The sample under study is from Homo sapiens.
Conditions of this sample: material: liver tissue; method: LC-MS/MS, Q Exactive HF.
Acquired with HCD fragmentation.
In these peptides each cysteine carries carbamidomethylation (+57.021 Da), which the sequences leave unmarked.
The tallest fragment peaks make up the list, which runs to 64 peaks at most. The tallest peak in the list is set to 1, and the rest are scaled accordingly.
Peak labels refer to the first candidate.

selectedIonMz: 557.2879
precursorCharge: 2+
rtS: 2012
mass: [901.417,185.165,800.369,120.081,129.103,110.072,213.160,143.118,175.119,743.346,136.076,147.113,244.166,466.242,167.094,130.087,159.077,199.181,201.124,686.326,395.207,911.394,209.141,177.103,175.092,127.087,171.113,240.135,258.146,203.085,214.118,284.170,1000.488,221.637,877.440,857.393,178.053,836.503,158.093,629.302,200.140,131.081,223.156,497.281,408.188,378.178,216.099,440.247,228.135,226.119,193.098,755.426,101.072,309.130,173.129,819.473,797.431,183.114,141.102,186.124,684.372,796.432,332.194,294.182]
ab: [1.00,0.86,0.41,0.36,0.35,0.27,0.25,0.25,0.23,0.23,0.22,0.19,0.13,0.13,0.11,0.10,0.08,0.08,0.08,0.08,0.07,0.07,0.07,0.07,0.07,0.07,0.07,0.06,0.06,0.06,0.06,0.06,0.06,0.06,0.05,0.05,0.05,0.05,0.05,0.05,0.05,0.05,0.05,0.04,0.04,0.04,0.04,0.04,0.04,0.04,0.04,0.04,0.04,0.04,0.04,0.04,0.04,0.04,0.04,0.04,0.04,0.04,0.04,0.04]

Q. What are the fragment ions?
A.
131.08,int. TG-CO
136.08,Y immonium
158.09,y_1-NH3
159.08,int. TG
173.13,int. VT-CO
175.12,y_1
183.11,int. VT-H2O
185.17,a_2
201.12,int. VT
213.16,b_2
216.10,int. TGG
240.14,int. VTG-H2O
258.15,int. VTG
378.18,y_3-NH3
395.21,y_3
466.24,y_4
629.30,y_5
686.33,y_6
743.35,y_7
800.37,y_8
901.42,y_9
1000.49,y_10

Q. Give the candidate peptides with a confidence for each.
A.
  LVTGGGYAGYR [99%]

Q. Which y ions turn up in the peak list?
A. y1, y3, y4, y5, y6, y7, y8, y9 and y10.